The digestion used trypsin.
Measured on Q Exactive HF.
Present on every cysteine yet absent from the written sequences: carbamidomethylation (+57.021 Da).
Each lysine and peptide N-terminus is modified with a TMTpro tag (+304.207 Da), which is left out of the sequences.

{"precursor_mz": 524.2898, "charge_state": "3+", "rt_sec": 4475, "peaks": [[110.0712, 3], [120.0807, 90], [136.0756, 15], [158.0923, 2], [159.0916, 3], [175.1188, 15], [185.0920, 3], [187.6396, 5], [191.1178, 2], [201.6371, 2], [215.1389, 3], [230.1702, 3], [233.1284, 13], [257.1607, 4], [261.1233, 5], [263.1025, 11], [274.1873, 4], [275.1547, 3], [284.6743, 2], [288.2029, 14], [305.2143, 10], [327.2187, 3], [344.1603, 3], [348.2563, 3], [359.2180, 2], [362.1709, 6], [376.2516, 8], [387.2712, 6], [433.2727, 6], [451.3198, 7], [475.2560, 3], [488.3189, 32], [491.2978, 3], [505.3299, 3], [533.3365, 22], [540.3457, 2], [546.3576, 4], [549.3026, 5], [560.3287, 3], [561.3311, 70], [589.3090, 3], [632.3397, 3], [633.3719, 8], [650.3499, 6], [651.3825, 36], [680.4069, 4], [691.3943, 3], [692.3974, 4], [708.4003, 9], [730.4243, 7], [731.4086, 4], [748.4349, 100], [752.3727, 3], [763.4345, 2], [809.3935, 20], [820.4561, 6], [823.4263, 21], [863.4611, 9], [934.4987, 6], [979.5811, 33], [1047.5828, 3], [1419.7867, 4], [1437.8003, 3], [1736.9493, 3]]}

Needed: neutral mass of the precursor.
1569.848 Da, found by subtracting 1.00728 from the m/z and multiplying the difference by 3.

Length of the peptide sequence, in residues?
The peptide has 12 residues.

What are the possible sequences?
#1 AGGAFDPYTLVR 99%

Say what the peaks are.
- y1, 175.1188
- y2, 274.1873
- y3, 387.2712
- y4, 488.3189
- y5, 651.3825
- y6, 748.4349
- y7, 863.4611
- b1, 376.2516
- b2, 433.2727
- b4, 561.3311
- b5, 708.4003
- b6, 823.4263
- y1-NH3, 158.0923
- y2-NH3, 257.1607
- y5-H2O, 633.3719
- y6-H2O, 730.4243
- y6-NH3, 731.4086
- y11-H2O++, 589.3090
- a1, 348.2563
- a4, 533.3365
- a5, 680.4069
- int. TL, 215.1389
- int. PY-CO, 233.1284
- int. PY, 261.1233
- int. FD, 263.1025
- int. PYT-H2O, 344.1603
- int. PYT, 362.1709
- int. PYTL, 475.2560
- imm(F), 120.0807
- imm(Y), 136.0756
- tag ion, 305.2143